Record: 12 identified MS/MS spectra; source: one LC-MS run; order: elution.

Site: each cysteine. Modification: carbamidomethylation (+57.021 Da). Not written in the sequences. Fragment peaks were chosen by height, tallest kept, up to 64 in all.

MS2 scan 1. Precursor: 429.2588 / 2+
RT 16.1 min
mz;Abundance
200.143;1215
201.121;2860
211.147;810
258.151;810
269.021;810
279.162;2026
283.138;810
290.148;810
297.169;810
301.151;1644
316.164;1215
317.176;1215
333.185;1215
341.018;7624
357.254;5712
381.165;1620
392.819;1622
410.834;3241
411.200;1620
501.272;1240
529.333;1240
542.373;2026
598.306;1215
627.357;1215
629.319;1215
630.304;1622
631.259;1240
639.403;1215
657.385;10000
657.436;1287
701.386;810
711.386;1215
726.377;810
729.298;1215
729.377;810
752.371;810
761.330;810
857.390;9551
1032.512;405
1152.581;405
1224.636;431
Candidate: SLDGKPIK [good, 85%]
Formula: C38H68N10O12 | Cleavages seen: 3 of 7 | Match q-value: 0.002 | Measured neutral mass: 856.503 Da | Order not shown by the fragments: S1-L2, G4-K5, P6-K8
Peak identities: 357.254 y3 | 201.121 b2 | 542.373 y5 | 501.272 b5

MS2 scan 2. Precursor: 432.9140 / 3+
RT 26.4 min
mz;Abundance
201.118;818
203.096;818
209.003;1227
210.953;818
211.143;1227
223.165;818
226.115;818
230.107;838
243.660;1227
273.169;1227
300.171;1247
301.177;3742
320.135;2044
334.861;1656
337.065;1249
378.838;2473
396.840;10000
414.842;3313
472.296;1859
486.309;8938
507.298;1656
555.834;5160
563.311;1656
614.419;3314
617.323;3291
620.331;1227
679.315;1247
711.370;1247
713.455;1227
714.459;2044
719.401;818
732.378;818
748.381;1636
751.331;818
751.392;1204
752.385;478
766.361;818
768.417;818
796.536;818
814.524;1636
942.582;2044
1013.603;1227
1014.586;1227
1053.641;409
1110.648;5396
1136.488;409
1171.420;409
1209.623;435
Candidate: ADPAGATVKPITR [firm, 99%]
Formula: C56H97N17O18 | Cleavages seen: 6 of 12 | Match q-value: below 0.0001 | Measured neutral mass: 1295.720 Da | Order not shown by the fragments: A1-D2, G5-A6, V8-K9, P10-R13
Peak identities: 486.309 y4 | 1110.648 y11 | 555.834 y11²⁺ | 942.582 y9 | 814.524 y7 | 243.660 y4²⁺ | 713.455 y6 | 1013.603 y10

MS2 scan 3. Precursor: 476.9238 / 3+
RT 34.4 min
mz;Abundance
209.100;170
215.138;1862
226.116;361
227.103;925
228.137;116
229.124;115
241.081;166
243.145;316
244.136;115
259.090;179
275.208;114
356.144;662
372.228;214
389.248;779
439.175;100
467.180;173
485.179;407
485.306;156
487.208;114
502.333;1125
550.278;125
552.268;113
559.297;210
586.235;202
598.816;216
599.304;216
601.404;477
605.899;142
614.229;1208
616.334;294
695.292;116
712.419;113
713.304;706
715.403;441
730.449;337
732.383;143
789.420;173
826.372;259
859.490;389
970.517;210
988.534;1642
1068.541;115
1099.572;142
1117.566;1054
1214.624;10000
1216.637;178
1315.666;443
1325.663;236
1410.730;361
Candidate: LTPEEEEVINKK [firm, 99%]
Formula: C62H105N15O23 | Cleavages seen: 10 of 11 | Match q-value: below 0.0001 | Measured neutral mass: 1427.750 Da | Order not shown by the fragments: none
Peak identities: 1214.624 y10 | 215.138 b2 | 988.534 y8 | 614.229 internal-PEEEE | 502.333 y4 | 1117.566 y9 | 227.103 internal-PE | 389.248 y3 | 713.304 internal-PEEEEV | 356.144 internal-PEE | 601.404 y5 | 1315.666 y11 | 859.490 y7 | 730.449 y6 | 243.145 internal-NK | 598.816 y10-H2O²⁺ | 599.304 y10-NH3²⁺ | 372.228 y3-NH3 | 559.297 y9²⁺ | 970.517 y8-H2O | 259.090 internal-EE | 241.081 internal-EE-H2O | 485.306 y4-NH3 | 1099.572 y9-H2O | 550.278 y9-H2O²⁺ | 275.208 y2 | 552.268 b5-H2O

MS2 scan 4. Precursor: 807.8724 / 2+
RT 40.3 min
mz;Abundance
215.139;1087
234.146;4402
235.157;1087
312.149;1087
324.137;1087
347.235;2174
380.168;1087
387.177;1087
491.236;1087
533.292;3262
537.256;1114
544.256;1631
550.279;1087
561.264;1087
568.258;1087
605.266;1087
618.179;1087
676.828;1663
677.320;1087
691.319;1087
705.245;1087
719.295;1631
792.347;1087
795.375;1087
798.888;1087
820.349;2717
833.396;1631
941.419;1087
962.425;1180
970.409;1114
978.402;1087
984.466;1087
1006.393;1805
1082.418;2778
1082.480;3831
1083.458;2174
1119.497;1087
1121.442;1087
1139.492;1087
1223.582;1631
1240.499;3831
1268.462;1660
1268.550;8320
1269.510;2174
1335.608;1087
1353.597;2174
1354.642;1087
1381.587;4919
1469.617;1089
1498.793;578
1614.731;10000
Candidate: FDEGRNTFDGELSK [firm, 99%]
Formula: C69H103N19O26 | Cleavages seen: 8 of 13 | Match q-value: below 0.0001 | Measured neutral mass: 1613.730 Da | Order not shown by the fragments: F1-D2, G4-R5, N6-T7, F8-D9, S13-K14
Peak identities: 1614.731 precursor | 1381.587 b12 | 234.146 y2 | 533.292 y5 | 820.349 b7 | 347.235 y3 | 1353.597 a12 | 676.828 y12²⁺ | 1223.582 y11 | 605.266 b5 | 795.375 y7 | 1121.442 b10-H2O | 1139.492 b10 | 1335.608 y12-NH3

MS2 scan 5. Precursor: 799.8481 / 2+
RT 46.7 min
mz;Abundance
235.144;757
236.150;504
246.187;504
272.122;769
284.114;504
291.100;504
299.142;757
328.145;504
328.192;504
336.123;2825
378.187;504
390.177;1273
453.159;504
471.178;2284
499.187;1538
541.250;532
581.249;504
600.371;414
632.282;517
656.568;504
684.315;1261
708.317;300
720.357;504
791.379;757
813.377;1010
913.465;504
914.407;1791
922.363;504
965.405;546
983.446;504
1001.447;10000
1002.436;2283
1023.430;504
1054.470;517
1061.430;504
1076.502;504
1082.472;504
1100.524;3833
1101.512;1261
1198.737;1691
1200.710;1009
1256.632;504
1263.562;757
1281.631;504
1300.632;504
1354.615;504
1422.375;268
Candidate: GDYYVSTETNYMR [good, 90%]
Formula: C69H99N17O25S | Cleavages seen: 6 of 12 | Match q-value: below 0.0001 | Measured neutral mass: 1597.682 Da | Order not shown by the fragments: G1-Y3, T9-R13
Peak identities: 1001.447 y8 | 1100.524 y9 | 336.123 b3 | 914.407 y7 | 499.187 b4 | 684.315 y5 | 813.377 y6 | 1263.562 y10 | 632.282 y10²⁺ | 983.446 y8-H2O | 1082.472 y9-H2O

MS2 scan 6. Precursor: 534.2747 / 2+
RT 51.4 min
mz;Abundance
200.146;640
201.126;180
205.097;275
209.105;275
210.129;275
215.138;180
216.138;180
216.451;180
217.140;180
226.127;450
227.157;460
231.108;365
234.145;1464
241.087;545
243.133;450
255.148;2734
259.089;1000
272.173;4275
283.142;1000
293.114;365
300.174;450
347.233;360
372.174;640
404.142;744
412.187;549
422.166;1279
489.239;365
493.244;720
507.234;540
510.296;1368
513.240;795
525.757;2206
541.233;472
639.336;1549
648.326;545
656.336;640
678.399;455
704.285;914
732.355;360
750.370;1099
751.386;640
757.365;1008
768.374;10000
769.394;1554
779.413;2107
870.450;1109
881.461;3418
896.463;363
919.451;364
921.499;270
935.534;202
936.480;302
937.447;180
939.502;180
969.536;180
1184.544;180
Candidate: WIEEYISK [firm, 99%]
Formula: C51H74N10O15 | Cleavages seen: 6 of 7 | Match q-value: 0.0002 | From protein: Nipsnap homolog 3A (C. elegans) (nipsnap3a, A0A060W7P2) | Measured neutral mass: 1066.535 Da | Order not shown by the fragments: S7-K8
Peak identities: 768.374 y6 | 272.173 a2 | 881.461 y7 | 525.757 precursor-NH3²⁺ | 639.336 y5 | 234.145 y2 | 510.296 y4 | 750.370 y6-H2O | 372.174 internal-IEE | 243.133 internal-IE | 300.174 b2 | 293.114 internal-EY | 347.233 y3 | 201.126 internal-IS | 215.138 internal-IE-CO | 216.138 y2-H2O

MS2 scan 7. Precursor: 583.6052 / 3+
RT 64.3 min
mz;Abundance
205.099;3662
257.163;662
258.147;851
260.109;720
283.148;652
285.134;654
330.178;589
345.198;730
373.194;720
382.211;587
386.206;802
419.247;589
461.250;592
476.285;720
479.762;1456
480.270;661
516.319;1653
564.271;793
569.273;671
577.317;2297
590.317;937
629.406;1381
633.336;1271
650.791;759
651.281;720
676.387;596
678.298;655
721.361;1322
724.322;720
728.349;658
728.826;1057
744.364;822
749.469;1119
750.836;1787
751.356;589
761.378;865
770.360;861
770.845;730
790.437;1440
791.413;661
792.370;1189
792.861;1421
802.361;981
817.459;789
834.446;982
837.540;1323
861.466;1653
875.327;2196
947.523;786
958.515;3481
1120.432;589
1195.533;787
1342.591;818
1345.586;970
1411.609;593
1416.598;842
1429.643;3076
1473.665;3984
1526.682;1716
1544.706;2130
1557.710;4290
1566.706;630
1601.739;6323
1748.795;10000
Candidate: AHFNMDESGMLLLDR [good, 90%]
Formula: C74H117N21O24S2 | Cleavages seen: 3 of 14 | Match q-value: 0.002 | Measured neutral mass: 1747.794 Da | Order not shown by the fragments: A1-S8, G9-M10, L12-R15
Peak identities: 1557.710 b14-NH3 | 516.319 y4 | 629.406 y5 | 386.206 y3-NH3 | 817.459 y7 | 1120.432 b10

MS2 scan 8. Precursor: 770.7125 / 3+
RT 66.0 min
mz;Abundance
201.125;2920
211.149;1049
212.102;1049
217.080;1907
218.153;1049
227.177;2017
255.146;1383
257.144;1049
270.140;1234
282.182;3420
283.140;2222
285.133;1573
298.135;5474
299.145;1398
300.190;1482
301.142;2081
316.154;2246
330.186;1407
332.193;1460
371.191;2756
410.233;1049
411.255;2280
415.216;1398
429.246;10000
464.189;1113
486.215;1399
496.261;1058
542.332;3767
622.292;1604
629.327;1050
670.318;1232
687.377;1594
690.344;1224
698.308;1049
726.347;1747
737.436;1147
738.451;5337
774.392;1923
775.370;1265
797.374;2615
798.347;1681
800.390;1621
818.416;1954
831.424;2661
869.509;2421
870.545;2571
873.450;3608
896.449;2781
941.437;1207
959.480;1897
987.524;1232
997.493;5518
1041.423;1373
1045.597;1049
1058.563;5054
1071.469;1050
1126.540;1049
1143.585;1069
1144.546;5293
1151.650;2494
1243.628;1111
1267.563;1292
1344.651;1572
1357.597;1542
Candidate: DTVVSYYHFMNTNPVLPNAK [good, 90%]
Formula: C105H156N26O31S | Cleavages seen: 9 of 19 | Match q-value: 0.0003 | Measured neutral mass: 2309.116 Da | Order not shown by the fragments: D1-T2, S5-N11, T12-N13, P14-V15, A19-K20
Peak identities: 429.246 y4 | 298.135 b3-H2O | 738.451 y7 | 542.332 y5 | 282.182 internal-TVV-H2O | 201.125 y2-NH3 | 316.154 b3 | 283.140 internal-PNA | 217.080 b2 | 1357.597 b11 | 300.190 internal-TVV | 332.193 y3 | 415.216 b4 | 941.437 b16²⁺ | 464.189 internal-YYH | 218.153 y2

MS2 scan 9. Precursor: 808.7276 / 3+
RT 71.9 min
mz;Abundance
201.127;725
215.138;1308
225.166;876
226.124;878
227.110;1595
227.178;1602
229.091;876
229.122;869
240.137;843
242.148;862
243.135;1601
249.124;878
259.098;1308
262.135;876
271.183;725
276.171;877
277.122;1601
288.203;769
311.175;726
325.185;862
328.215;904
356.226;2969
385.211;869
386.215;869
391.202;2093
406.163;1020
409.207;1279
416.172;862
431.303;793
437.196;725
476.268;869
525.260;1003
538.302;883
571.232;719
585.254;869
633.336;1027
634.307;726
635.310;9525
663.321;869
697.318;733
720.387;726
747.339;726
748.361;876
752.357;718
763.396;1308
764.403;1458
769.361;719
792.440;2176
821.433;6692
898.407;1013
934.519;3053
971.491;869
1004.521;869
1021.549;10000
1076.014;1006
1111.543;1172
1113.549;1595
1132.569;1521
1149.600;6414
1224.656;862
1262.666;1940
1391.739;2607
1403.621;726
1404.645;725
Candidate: FKDIFEEIYQANYKPEFDK [good, 90%]
Formula: C115H162N24O34 | Cleavages seen: 7 of 18 | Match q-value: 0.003 | Measured neutral mass: 2423.161 Da | Order not shown by the fragments: F1-K2, I4-Q10, A11-Y13, P15-E16, D18-K19
Peak identities: 635.310 y5 | 391.202 b3 | 763.396 y6 | 409.207 y3 | 1111.543 y9 | 633.336 b5-H2O | 276.171 b2 | 262.135 y2 | 1004.521 b8-H2O

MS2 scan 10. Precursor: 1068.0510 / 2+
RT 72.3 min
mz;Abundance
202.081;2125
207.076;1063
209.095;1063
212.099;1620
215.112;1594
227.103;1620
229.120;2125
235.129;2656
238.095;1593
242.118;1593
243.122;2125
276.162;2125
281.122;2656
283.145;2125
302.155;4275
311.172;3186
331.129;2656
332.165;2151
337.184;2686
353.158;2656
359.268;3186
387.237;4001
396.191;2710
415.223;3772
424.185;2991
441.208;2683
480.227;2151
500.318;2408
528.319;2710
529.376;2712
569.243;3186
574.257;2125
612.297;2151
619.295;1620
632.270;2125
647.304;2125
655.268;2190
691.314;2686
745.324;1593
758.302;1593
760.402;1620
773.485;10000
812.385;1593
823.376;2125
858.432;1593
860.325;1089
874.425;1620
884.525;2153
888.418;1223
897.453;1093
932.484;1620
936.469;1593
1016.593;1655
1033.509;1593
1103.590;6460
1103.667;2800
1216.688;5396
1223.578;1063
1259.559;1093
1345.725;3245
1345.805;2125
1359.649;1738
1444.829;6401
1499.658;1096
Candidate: ASNPAYSVELSNEPFGIIVK [good, 90%]
Formula: C97H151N23O31 | Cleavages seen: 9 of 19 | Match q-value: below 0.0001 | From protein: P-type domain-containing protein (LOC110515478, A0A8K9WXY1) | Measured neutral mass: 2134.087 Da | Order not shown by the fragments: A1-A5, Y6-S7, N12-E13, P14-F15, G16-I17, I18-K20
Peak identities: 773.485 y7 | 1103.590 y10 | 1444.829 y13 | 1216.688 y11 | 1345.725 y12 | 359.268 y3 | 424.185 b5-NH3 | 529.376 y5 | 528.319 internal-PFGII | 691.314 b7 | 441.208 b5 | 884.525 y8-H2O | 647.304 internal-PAYSVE | 1016.593 y9

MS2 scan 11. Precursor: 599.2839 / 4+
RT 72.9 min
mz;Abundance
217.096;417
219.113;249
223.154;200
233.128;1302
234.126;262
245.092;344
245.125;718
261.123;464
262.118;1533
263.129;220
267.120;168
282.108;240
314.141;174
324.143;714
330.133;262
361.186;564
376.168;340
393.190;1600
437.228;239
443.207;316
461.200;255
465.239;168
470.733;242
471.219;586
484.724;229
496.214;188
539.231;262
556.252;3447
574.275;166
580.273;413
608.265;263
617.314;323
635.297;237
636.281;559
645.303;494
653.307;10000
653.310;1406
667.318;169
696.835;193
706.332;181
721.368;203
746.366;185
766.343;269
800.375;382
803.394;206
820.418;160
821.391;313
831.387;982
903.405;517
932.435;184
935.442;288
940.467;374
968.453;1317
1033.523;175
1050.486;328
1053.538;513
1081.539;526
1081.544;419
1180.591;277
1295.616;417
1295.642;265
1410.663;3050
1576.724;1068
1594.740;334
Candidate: FNVFHWHIVDDPSFPYMSR [firm, 99%]
Formula: C114H152N28O28S | Cleavages seen: 13 of 18 | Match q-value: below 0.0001 | Measured neutral mass: 2393.106 Da | Order not shown by the fragments: F1-N2, F4-H5, P12-S13, M17-R19
Peak identities: 653.307 y5 | 556.252 y4 | 1410.663 b11 | 393.190 y3 | 262.118 b2 | 968.453 b7 | 233.128 internal-PY-CO | 1576.724 b13-H2O | 831.387 b6 | 245.125 y2-NH3 | 324.143 internal-HW | 361.186 b3 | 636.281 y5-NH3 | 1081.539 b8 | 1053.538 a8 | 645.303 b5 | 261.123 internal-PY | 800.375 y6 | 245.092 b2-NH3 | 376.168 y3-NH3 | 1594.740 b13 | 617.314 a5 | 1180.591 b9 | 1295.642 b10 | 234.126 a2 | 539.231 y4-NH3 | 461.200 internal-HWH | 437.228 internal-WHI | 635.297 y5-H2O | 484.724 b7²⁺ | 803.394 a6 | 696.835 b11-H2O²⁺

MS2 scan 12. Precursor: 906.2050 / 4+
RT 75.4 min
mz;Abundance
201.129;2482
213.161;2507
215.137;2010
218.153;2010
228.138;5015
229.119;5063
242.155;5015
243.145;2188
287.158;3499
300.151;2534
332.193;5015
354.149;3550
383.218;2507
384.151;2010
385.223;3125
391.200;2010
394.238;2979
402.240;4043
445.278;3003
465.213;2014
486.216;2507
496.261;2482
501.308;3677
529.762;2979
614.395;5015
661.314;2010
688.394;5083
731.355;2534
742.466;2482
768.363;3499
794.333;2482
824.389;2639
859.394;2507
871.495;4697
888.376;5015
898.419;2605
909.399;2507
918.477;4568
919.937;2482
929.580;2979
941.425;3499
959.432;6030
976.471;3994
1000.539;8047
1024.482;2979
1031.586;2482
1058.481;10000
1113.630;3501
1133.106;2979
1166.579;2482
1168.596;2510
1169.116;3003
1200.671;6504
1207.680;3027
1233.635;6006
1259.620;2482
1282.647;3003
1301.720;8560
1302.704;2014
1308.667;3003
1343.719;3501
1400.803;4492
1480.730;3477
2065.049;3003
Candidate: LQGQGSAMDAVVEAVTLLENDHHYNAGLGSVLNAK [good, 90%]
Formula: C155H249N45O53S | Cleavages seen: 15 of 34 | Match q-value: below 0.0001 | Measured neutral mass: 3620.791 Da | Order not shown by the fragments: L1-D9, V12-E13, V15-T16, E19-D21, H23-N25, A26-L28, G29-V31, A34-K35
Peak identities: 1058.481 b11 | 959.432 b10 | 688.394 y7 | 332.193 y3 | 888.376 b9 | 976.471 y18²⁺ | 1343.719 y13 | 941.425 b10-H2O | 1480.730 y14 | 445.278 y4 | 1282.647 y24²⁺ | 2065.049 y19 | 1133.106 y21²⁺ | 898.419 b25³⁺ | 300.151 internal-VEA | 1168.596 y22²⁺ | 919.937 y17²⁺ | 218.153 y2

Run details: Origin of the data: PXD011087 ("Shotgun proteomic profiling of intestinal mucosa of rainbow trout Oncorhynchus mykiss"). Source species: Oncorhynchus mykiss. Conditions of this sample: material: posterior intestinal mucosa; treatment: Yersinia ruckeri biotype 2 (A7959-11) bath exposure; time: 3 days post exposure; extract: FASP tryptic digest. The digesting enzyme was trypsin. Run on TripleTOF 5600.